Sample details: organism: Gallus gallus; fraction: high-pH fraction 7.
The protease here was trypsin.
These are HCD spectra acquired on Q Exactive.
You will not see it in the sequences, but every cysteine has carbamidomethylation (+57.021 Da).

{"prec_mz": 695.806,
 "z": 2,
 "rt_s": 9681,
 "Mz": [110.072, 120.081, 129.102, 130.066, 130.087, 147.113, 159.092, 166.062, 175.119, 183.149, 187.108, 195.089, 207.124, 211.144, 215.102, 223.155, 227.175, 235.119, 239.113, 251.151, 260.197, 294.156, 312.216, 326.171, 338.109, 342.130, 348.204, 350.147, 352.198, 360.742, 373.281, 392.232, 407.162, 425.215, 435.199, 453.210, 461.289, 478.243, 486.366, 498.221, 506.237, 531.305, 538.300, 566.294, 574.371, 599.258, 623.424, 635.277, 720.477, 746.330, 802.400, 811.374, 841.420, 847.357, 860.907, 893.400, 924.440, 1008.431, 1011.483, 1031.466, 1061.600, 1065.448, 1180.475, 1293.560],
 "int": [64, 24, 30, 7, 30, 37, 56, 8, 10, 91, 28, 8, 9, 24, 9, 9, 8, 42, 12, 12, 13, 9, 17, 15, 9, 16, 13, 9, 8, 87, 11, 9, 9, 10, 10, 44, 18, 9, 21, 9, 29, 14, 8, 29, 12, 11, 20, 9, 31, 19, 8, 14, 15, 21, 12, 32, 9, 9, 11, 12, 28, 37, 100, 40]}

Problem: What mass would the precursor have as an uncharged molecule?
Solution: 1389.597 Da, from (m/z − 1.00728) × 2.

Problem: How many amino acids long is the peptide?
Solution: 11 residues long.

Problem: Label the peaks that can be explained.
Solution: {"y1": 175.119, "y4": 599.258, "y5": 746.330, "y6": 893.400, "y7": 1008.431, "y8": 1065.448, "y9": 1180.475, "y10": 1293.560, "b2": 211.144, "b3": 326.171, "b5": 498.221, "a2": 183.149, "immonium F": 120.081}

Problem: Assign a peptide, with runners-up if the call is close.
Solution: PLDGDFFCYTR
Match confidence: 99%

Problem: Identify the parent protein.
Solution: aldehyde dehydrogenase (NAD(+)) (ALDH2, A0A8V1ABW8, Gallus gallus), residues 230 to 240.